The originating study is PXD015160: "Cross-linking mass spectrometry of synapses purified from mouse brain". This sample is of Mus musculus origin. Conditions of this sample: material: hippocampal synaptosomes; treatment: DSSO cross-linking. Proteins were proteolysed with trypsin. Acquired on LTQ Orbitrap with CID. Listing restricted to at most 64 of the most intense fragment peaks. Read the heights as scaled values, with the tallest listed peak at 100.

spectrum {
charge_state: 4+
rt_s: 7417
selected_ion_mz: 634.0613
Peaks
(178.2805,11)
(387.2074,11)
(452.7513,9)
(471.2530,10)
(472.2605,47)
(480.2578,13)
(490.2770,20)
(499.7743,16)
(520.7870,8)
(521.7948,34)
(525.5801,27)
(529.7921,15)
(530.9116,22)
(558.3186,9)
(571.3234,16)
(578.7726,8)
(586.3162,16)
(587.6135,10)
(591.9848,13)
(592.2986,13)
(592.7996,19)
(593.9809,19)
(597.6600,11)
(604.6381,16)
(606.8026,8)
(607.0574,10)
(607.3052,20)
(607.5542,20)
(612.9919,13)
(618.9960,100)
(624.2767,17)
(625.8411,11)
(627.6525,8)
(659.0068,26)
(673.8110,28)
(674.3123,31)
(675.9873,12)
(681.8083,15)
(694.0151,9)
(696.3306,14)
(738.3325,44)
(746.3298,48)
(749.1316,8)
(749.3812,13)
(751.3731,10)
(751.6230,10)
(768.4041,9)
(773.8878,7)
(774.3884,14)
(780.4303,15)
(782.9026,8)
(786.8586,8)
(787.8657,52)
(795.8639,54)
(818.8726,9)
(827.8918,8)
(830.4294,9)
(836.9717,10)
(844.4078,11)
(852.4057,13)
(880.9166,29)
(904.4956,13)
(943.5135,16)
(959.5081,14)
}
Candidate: GRLYPWGIVEVENQAH[+15.9949]C[+57.0215]DFVK, less likely, 25%; or something unlisted, more likely than not, 75%
Fragment assignments:
- b6++, 387.2074
- b8++, 472.2605
- b4, 490.2770
- b9++, 521.7948
- y13+++, 530.9116
- b10++, 586.3162
- y15+++, 587.6135
- b17+++, 675.9873
- y11++, 681.8083
- y12++, 746.3298
- y13-H2O++, 786.8586
- y13++, 795.8639
- b7, 830.4294
- y14++, 852.4057
- y15++, 880.9166
- b8, 943.5135